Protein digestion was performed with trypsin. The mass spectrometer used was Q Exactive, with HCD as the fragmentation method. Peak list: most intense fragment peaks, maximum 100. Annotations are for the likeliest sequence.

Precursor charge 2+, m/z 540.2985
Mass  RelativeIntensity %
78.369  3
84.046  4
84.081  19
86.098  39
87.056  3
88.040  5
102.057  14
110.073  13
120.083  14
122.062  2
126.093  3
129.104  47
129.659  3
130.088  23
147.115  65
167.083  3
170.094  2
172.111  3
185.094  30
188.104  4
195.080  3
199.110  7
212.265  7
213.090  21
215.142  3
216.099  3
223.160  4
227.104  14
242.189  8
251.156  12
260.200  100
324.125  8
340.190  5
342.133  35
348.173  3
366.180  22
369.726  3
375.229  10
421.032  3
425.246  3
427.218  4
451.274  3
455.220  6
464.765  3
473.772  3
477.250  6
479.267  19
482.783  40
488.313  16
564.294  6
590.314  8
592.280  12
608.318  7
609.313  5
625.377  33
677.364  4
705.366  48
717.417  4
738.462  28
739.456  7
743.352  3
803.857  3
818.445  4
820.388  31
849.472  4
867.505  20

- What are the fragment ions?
  147.12 -> y1+ | 260.20 -> y2+ | 375.23 -> y3+ | 488.31 -> y4+ | 625.38 -> y5+ | 738.46 -> y6+ | 867.51 -> y7+ | 482.78 -> y8++ | 213.09 -> b2+ | 342.13 -> b3+ | 455.22 -> b4+ | 592.28 -> b5+ | 705.37 -> b6+ | 820.39 -> b7+ | 129.10 -> y1-H2O+ | 130.09 -> y1-NH3+ | 242.19 -> y2-H2O+ | 425.25 -> y7-H2O++ | 195.08 -> b2-H2O+ | 324.13 -> b3-H2O+ | 88.04 -> a1+ | 185.09 -> a2+ | 199.11 -> int(PE-CO) | 227.10 -> int(PE) | 340.19 -> int(PEL) | 366.18 -> int(HLD) | 477.25 -> int(PELH) | 479.27 -> int(LHLD) | 84.05 -> imm E-H2O | 84.08 -> imm K-NH3 | 86.10 -> imm L/I | 102.06 -> imm E | 110.07 -> imm H

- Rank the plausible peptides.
  DPELHLDIK
Estimated probability: 0.99

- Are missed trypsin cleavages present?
  Missed cleavages: none.

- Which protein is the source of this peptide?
  Interleukin enhancer-binding factor 2 (ILF2, Q12905), residues 188 to 196.

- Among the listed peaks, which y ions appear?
  y1, y2, y3, y4, y5, y6, y7 and y8.

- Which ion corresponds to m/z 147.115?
  At m/z 147.115 the ion is y1+, which denotes the last residue (K), charge 1+.